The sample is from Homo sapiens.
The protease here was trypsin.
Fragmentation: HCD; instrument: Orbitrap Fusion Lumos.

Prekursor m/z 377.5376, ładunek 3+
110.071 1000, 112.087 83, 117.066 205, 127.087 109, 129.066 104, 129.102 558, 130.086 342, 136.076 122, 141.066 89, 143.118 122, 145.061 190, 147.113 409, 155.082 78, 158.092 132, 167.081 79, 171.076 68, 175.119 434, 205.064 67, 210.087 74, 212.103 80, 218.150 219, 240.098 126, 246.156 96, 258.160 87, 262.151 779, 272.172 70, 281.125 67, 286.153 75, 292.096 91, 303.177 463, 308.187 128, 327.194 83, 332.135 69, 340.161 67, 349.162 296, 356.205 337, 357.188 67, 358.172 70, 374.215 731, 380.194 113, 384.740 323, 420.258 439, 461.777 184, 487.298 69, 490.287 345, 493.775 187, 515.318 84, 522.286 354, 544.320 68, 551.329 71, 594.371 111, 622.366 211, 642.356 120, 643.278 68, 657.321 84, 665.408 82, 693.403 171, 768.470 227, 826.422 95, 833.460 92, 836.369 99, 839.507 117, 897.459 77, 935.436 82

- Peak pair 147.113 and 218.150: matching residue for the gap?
  With a residue mass of 71.037, alanine (A) matches the gap of 71.037.

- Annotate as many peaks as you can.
  147.11 = y1, 218.15 = y2, 515.32 = y5, 258.16 = y5++, 768.47 = y7, 384.74 = y7++, 839.51 = y8, 420.26 = y8++, 493.78 = y9++, 522.29 = y10++, 145.06 = b2, 292.10 = b3, 129.10 = y1-H2O, 130.09 = y1-NH3, 461.78 = y9-CH4SO++, 490.29 = y10-CH4SO++, 117.07 = a2, 356.21 = precursor-CH4SO+++, 551.33 = internal PRPSL, 622.37 = internal PRPSLA, 112.09 = Imm-R-NH3

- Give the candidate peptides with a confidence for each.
  SGM(+15.99)APRPSLAK (confident, 99%)

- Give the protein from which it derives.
  Vitronectin (VTN, P04004), residues 357 to 367.

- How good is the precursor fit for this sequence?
  A theoretical m/z of 377.5377 puts the error at -0.4 ppm.

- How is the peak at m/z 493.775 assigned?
  The peak at m/z 493.775 is y9++: the last 9 residues (MAPRPSLAK), charge 2+.